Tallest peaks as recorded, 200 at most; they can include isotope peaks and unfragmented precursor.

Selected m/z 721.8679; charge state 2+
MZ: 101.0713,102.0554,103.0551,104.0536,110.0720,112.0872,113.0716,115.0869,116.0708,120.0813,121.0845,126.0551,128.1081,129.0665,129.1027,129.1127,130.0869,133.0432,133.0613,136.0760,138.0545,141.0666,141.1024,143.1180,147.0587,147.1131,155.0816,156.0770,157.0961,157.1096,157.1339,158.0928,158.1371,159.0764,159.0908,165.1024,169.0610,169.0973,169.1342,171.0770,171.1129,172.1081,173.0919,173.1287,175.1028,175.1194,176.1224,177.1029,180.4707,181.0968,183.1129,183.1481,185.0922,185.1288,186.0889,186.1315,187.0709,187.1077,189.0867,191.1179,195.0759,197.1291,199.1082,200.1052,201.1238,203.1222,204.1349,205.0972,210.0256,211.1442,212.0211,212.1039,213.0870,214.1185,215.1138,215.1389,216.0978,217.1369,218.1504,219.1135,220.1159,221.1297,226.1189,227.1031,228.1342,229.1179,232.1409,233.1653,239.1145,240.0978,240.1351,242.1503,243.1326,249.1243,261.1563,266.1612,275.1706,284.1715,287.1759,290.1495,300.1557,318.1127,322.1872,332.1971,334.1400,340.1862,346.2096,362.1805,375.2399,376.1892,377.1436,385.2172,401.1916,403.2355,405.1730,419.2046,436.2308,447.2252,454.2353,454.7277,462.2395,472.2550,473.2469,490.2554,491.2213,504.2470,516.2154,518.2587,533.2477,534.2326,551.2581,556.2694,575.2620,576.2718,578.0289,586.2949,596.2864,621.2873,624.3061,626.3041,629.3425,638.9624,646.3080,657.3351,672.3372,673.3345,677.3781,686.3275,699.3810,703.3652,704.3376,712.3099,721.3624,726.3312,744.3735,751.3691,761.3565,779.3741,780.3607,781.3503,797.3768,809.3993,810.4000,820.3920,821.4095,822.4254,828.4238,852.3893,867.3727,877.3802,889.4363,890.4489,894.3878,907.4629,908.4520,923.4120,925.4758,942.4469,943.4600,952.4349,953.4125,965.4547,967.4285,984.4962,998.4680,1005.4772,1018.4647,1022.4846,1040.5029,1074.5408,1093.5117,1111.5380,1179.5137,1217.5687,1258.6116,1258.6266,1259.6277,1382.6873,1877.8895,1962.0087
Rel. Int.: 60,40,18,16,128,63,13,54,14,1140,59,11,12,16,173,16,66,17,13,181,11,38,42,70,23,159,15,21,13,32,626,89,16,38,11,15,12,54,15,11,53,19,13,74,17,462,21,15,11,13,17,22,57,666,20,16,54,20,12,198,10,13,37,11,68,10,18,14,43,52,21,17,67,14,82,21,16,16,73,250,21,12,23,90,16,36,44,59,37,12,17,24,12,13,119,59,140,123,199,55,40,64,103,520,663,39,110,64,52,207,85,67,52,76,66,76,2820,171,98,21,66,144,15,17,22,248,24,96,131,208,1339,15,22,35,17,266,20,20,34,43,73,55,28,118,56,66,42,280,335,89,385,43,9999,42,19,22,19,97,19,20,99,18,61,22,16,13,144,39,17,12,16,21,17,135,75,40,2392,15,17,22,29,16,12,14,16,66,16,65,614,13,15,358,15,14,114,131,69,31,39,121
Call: ALFADPEINSTHK
Certainty: almost certain, 99%
Formula: C64H99N17O21
Calculated mass: 1441.7201 Da
Explained intensity: 33%
Bond coverage: 11 of 12
Order not fixed by the main ion series: A1-L2
Peak labels: {"925.4758": "y8", "120.0813": "immonium F", "185.1288": "b2", "334.1400": "internal FAD", "157.1339": "a2", "1040.5029": "y9", "332.1971": "b3", "1111.5380": "y10", "699.3810": "y6", "586.2949": "y5", "219.1135": "internal FA", "191.1179": "internal FA-28", "129.1027": "y1-18", "447.2252": "internal LFAD", "147.1131": "y1", "472.2550": "y4", "828.4238": "y7", "907.4629": "y8-18", "110.0720": "immonium H", "284.1715": "y2", "1258.6116": "y11", "518.2587": "b5", "227.1031": "internal PE", "403.2355": "b4", "908.4520": "y8-17", "385.2172": "y3", "213.0870": "internal DP", "130.0869": "y1-17", "1022.4846": "y9-18", "266.1612": "y2-18", "121.0845": "immonium F 13C", "185.0922": "internal DP-28", "187.0709": "internal AD", "375.2399": "a4", "102.0554": "immonium E", "340.1862": "internal PEI", "159.0764": "internal AD-28", "199.1082": "internal PE-28", "239.1145": "internal TH", "220.1159": "internal FA 13C", "215.1389": "internal EI-28", "454.7277": "y8-17^2+", "621.2873": "y11-17^2+", "186.1315": "b2 13C", "158.1371": "a2 13C", "228.1342": "internal IN", "556.2694": "y10^2+", "243.1326": "internal EI", "189.0867": "internal ST", "171.0770": "internal ST-18"}

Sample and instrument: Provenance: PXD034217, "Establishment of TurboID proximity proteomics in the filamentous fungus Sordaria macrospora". Sample origin: Sordaria macrospora. The sample: material: mycelium; medium: Sordaria Westergaard's medium with 50 nM biotin and 40 mg/L arginine; time: 4 days growth; treatment: biotin boost 10 µM, 30 min; extract: biotin affinity purification (Strep-Tactin). The protease used was trypsin. Data were collected on Q Exactive HF. Fragments with a clear isotope pattern were recalculated as singly charged ions.